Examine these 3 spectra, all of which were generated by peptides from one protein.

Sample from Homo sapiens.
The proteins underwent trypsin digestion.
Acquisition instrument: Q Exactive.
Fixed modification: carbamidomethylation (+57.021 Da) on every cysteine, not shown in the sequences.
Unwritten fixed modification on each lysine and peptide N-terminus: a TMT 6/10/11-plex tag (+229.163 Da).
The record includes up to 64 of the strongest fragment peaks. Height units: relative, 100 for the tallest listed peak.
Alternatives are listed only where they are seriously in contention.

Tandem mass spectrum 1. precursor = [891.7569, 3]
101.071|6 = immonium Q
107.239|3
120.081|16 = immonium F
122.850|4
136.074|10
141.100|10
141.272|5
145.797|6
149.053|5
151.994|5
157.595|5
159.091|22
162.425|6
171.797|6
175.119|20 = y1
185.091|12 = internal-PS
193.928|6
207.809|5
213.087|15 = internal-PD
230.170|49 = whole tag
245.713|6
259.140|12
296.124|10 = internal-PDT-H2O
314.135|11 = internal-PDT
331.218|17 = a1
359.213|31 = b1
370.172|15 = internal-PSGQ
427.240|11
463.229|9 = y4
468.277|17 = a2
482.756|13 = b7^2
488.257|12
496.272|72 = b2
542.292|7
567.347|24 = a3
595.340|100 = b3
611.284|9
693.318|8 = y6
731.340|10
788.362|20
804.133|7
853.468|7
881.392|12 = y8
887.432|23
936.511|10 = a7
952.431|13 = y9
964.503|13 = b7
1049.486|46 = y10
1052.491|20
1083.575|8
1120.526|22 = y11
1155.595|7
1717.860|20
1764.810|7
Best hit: EHVPSGQFPDTEAPATSETSNSR (confident, 99%)

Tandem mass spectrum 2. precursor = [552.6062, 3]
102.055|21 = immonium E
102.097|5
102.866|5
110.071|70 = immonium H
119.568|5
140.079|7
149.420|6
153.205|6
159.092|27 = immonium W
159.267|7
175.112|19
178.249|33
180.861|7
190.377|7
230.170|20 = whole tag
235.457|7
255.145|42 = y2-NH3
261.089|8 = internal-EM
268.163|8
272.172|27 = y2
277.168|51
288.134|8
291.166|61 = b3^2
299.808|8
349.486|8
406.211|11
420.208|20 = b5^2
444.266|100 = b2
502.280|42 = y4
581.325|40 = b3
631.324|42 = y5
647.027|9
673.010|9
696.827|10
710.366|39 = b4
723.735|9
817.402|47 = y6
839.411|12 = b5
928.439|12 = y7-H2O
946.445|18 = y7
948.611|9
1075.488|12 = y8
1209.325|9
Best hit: VDHEEWEMVPR (confident, 99%)

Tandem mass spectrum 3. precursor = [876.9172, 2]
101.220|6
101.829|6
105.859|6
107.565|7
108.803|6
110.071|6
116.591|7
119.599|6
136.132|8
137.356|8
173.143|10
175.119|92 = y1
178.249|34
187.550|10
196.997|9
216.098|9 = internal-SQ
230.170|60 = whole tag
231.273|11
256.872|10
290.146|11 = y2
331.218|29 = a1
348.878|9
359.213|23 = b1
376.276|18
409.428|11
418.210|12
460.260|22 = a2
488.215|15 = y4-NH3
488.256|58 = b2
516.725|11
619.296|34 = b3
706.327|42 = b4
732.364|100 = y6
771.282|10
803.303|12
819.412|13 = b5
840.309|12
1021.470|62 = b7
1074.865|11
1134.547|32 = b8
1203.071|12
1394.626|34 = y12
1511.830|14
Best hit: EEMSLSDLNSQDR (confident, 99%)

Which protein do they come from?
Starch-binding domain-containing protein 1 (STBD1, O95210).

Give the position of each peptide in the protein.
EHVPSGQFPDTEAPATSETSNSR (113-135), EEMSLSDLNSQDR (185-197), VDHEEWEMVPR (198-208).

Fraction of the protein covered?
The protein has 358 residues and they cover 47 of them (13%).